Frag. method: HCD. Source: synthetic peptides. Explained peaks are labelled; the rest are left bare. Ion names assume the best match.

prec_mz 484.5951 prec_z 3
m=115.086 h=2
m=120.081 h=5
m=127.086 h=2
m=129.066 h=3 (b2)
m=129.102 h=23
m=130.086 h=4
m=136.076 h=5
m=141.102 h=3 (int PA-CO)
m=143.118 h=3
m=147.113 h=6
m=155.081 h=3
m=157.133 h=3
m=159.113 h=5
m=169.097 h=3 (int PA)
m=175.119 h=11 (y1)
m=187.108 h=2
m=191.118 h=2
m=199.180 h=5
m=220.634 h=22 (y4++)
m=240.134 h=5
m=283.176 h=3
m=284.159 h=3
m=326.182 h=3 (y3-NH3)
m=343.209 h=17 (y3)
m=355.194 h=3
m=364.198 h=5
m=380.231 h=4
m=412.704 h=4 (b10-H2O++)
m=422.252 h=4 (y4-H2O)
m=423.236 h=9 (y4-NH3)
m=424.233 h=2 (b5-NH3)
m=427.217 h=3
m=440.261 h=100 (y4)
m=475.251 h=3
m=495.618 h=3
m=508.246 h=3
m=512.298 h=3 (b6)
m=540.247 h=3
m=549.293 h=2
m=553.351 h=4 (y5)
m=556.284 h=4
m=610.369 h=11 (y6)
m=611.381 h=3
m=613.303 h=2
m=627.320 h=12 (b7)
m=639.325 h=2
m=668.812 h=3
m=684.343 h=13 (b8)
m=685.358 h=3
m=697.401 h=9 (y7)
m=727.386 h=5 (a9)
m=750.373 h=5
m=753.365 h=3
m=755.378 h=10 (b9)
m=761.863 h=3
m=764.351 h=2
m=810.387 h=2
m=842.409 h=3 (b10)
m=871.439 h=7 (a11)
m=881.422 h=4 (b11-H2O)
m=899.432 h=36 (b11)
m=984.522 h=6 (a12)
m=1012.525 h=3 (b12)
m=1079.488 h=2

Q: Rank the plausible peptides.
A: AGGRVADGASGLPPAR (confidence 0.99)

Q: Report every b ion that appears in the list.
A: b2, b6, b7, b8, b9, b10, b11 and b12.

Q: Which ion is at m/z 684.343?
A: It is b8 at m/z 684.343: the first 8 residues (AGGRVADG), charge 1+.